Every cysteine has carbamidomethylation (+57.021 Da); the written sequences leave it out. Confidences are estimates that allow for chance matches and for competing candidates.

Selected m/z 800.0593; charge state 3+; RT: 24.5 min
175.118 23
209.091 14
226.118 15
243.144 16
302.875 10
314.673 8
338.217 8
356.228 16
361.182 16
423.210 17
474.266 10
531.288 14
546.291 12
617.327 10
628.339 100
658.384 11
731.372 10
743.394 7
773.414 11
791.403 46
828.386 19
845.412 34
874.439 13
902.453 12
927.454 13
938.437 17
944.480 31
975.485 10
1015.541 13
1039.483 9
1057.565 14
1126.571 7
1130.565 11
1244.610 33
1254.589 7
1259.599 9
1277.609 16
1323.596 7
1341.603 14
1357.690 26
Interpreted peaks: 175.118 y1 +R, 361.182 y3 +AD, 474.266 y4 +I, 531.288 y5 +G, 628.339 y6 +P, 314.673 y6++, 791.403 y7 +Y, 938.437 y8 +M(+15.99), 1039.483 y9 +T, 1341.603 y13, 546.291 b4, 617.327 b5 +A, 731.372 b6 +N, 845.412 b7 +N, 423.210 b7++, 944.480 b8 +V, 1057.565 b9 +L, 874.439 y8-CH4SO, 975.485 y9-CH4SO, 1277.609 y13-CH4SO, 1323.596 y13-H2O, 828.386 b7-NH3, 927.454 b8-NH3
Candidate: (+26.02)-KDLYANNVLSGGTTM(+15.99)YPGIADR, probability 0.80
Observed mass: 2397.156 Da

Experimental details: The biological source of the sample is Mus musculus. Sample details: treatment: anti-DBT antibody pull-down. The digest was prepared with trypsin. Instrument = Q Exactive; fragmentation = HCD.